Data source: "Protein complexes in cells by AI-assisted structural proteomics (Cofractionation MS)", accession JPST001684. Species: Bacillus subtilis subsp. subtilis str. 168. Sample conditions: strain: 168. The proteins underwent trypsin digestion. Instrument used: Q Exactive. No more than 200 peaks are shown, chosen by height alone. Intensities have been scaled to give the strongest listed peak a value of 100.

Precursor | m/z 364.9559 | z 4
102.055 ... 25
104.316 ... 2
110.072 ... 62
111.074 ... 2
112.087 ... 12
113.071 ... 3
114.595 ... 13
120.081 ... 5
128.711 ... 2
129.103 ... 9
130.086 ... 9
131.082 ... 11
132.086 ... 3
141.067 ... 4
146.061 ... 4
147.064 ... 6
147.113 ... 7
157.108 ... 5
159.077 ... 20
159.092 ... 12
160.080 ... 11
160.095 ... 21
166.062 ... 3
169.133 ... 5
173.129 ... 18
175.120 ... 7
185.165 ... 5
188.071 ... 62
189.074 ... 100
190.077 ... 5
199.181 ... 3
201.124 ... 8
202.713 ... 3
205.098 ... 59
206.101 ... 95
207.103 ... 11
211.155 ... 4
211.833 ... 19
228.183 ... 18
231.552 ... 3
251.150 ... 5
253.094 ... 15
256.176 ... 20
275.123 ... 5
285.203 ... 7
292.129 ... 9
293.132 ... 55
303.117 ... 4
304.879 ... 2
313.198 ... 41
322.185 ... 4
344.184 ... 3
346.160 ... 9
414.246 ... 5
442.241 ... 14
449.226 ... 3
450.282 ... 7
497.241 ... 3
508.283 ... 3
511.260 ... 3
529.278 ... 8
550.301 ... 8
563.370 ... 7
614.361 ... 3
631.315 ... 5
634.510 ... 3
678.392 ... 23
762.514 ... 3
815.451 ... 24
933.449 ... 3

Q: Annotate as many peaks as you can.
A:
  147.113 y1 +K
  450.282 y3 +FR
  563.370 y4 +I
  678.392 y5 +D
  815.451 y6 +H
  508.283 y8^2 +SI
  256.176 b2 +RV
  313.198 b3 +G
  442.241 b4 +E
  129.103 y1-H2O
  130.086 y1-NH3
  120.081 b2-NH3^2
  511.260 b5-H2O
  228.183 a2
  285.203 a3
  414.246 a4
  102.055 E immonium
  110.072 H immonium
  112.087 R-NH3 immonium
  111.074 H immonium 13C

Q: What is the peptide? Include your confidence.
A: RVGESIHDIFRK
Confidence: 99%

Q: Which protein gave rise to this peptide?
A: Ribonuclease J1 (rnjA, Q45493), residues 210 to 221.